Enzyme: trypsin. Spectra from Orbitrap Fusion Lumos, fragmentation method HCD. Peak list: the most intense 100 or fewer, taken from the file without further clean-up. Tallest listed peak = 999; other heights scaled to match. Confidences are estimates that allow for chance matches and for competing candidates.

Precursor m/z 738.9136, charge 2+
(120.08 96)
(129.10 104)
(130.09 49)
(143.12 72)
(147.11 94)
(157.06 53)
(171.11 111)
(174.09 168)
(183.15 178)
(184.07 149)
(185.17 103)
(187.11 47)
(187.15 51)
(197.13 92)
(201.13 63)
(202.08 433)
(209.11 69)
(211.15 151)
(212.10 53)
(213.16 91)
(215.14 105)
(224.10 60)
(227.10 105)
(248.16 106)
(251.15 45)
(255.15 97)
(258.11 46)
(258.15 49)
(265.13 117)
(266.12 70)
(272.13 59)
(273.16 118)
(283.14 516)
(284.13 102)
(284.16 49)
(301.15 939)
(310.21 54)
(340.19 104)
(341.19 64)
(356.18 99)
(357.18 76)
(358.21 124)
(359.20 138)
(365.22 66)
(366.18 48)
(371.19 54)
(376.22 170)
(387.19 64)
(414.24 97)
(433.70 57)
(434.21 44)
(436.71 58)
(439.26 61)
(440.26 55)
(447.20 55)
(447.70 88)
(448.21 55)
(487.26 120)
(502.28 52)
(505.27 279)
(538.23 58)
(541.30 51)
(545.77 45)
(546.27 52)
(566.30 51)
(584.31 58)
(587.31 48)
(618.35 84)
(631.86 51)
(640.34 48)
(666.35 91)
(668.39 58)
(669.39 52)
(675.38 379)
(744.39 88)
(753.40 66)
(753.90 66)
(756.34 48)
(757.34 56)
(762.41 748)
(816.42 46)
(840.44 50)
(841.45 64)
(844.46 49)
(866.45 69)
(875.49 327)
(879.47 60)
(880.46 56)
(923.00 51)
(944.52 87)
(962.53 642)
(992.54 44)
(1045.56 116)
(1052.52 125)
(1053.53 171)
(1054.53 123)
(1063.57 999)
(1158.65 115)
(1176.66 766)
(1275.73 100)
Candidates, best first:
1. NSVLTSLSGLEQTK 90%
PTMs: none | Precursor mass error: +20.0 ppm | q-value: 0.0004 | Neutral mass: 1475.813 Da
Fragment annotation: y10 (1063.57) | b3 (301.15) | y11 (1176.66) | y7 (762.41) | y9 (962.53) | b3-H2O (283.14) | b2 (202.08) | y6 (675.38) | y8 (875.49) | y4 (505.27) | y3 (376.22) | a2 (174.09) | b2-H2O (184.07) | y3-NH3 (359.20) | y3-H2O (358.21) | y4-H2O (487.26) | a3 (273.16) | y10-H2O (1045.56) | y11-H2O (1158.65) | int(GL) (171.11) | y2 (248.16) | int(LT) (215.14) | y1-H2O (129.10) | int(VL-CO) (185.17) | b3-NH3 (284.13) | y12 (1275.73) | b4 (414.24) | y1 (147.11) | int(LT-H2O) (197.13) | int(VL) (213.16) | y7-H2O (744.39) | y9-H2O (944.52) | y5 (618.35) | int(GL-CO) (143.12) | b9-H2O (841.45) | int(SGLE) (387.19) | int(SL) (201.13) | b6-H2O (584.31) | int(LEQ) (371.19) | int(LT-CO) (187.15) | y1-NH3 (130.09) | int(LSG) (258.15) | int(SV) (187.11) | int(EQ) (258.11)
Looks chimeric with: FAHIDGDHLTLLNVYHAFK/3 at m/z 737.72, with b3 (356.18) | y3 (365.22) | y4 (502.28) | b7 (756.34)